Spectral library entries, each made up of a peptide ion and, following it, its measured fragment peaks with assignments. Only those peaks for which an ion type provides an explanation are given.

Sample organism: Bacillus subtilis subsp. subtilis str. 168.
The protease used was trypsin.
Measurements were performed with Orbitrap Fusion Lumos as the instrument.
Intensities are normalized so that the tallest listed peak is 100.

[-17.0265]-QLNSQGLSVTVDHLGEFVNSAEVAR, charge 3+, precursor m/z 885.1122
<peaks>
[175.119,7] (y1)
[339.166,22] (b3)
[426.199,9] (b4)
[474.265,8] (y4)
[537.231,11] (b5-17)
[554.256,20] (b5)
[611.278,26] (b6)
[746.378,21] (y7)
[772.380,17] (y14^2)
[872.437,25] (y16^2)
[879.111,11] (parent-18^3)
[921.970,27] (y17^2)
[965.486,48] (y18^2)
[965.988,66] (y18^2 M+1)
[1022.029,10] (y19^2)
[1022.530,21] (y19^2 M+1)
[1050.539,100] (y20^2)
[1178.583,14] (y11)
</peaks>
Est. probability: 0.99

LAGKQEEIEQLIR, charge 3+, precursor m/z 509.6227
<peaks>
[157.134,39] (a2)
[175.119,34] (y1)
[185.128,20] (b2)
[529.346,59] (y4)
[658.388,80] (y5)
[671.870,100] (y11^2)
[707.388,62] (y12^2)
[756.389,36] (b7)
</peaks>
Est. probability: 0.99

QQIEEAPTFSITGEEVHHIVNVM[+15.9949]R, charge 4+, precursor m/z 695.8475
<peaks>
[120.081,30] (F immonium)
[175.119,13] (y1)
[201.124,12] (int SI)
[240.098,17] (b2-17)
[243.134,11] (int IE)
[327.203,21] (int IVN)
[353.183,21] (b3-17)
[535.267,10] (y4)
[631.819,12] (y22^4)
[662.337,17] (y17^3)
[681.321,20] (b6-18)
[691.345,52] (parent-18^4)
[691.596,100] (parent-17^4)
[691.844,71] (parent-17^4 M+1)
[699.331,23] (b6)
[709.845,11] (y12-17^2)
[718.361,83] (y12^2)
[736.886,15] (y13-64^2)
[761.381,19] (y20^3)
[768.884,84] (y13^2)
[804.394,20] (y21^3)
[825.426,35] (y14^2)
[842.089,12] (y22^3)
[868.941,51] (y15^2)
[897.430,12] (b8)
[942.476,20] (y16^2)
[1041.524,16] (y18^2)
[1113.529,15] (b10-18)
</peaks>
Est. probability: 0.99

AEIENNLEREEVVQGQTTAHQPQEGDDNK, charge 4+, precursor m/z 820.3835
<peaks>
[173.092,17] (a2)
[201.087,47] (b2)
[261.155,22] (y2)
[599.789,20] (b10^2)
[618.286,49] (y17^3)
[664.310,51] (b11^2)
[670.296,17] (y12^2)
[713.843,29] (b12^2)
[714.345,41] (b12^2 M+1)
[763.377,29] (b13^2)
[770.367,15] (y27^4)
[770.616,16] (y27^4 M+1)
[784.851,21] (y14^2)
[813.360,100] (y15^2)
[827.408,22] (b14^2)
[868.877,31] (y16-17^2)
[870.078,15] (y23^3)
[877.391,57] (y16^2)
[902.381,33] (y8)
[908.096,17] (y24^3)
[926.923,69] (y17^2)
[946.109,28] (y25^3)
[976.457,52] (y18^2)
[989.122,66] (y26^3)
[1026.816,55] (y27^3)
[1426.679,30] (b12)
</peaks>
Est. probability: 0.99